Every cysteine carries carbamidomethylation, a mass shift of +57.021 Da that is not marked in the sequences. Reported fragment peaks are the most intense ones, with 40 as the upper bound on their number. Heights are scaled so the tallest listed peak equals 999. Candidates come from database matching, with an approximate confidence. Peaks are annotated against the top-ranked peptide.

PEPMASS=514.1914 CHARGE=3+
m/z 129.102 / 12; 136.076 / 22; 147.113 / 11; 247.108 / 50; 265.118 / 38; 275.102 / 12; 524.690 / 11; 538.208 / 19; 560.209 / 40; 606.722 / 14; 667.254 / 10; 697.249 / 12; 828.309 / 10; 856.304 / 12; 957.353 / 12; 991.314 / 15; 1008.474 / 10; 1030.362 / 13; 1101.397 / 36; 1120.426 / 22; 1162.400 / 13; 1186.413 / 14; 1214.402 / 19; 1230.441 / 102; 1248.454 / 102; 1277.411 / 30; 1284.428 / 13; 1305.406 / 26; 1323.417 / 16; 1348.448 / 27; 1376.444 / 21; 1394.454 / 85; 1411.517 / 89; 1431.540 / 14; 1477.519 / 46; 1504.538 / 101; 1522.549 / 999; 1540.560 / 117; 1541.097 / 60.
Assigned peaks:
m/z 147.113: y(1)+
m/z 538.208: y(4)+
m/z 667.254: y(5)+
m/z 524.690: y(8)++
m/z 560.209: y(9)++
m/z 1248.454: y(10)+
m/z 1411.517: y(11)+
m/z 1323.417: b(10)+
m/z 1394.454: b(11)+
m/z 129.102: y(1)-H2O+
m/z 1030.362: y(8)-H2O+
m/z 1101.397: y(9)-H2O+
m/z 1230.441: y(10)-H2O+
m/z 275.102: b(2)-H2O+
m/z 856.304: b(7)-H2O+
m/z 1305.406: b(10)-H2O+
m/z 1376.444: b(11)-H2O+
m/z 265.118: a(2)+
m/z 1540.560: precursor+
m/z 136.076: Y immonium
Best match: EYEATLEECCAK + a calcium ion in place of two protons (+37.947 Da) (site open) (0.90)
From protein: Albumin (ALB, P02769)
Taxon: Bos taurus
Observed mass: 1539.552 Da

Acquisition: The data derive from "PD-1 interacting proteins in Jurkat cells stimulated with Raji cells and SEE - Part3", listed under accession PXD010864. Sample from Homo sapiens. Conditions of this sample: strain: Jurkat T cells with Raji B cells; material: cell lysate; extract: Strep-Tactin affinity purification of PD-1 complexes. Proteins were cut into peptides with trypsin. The mass spectrometer was Orbitrap Fusion Lumos. Peaks come from MaxQuant's processed lists, in which most multiply charged fragments are given as 1+.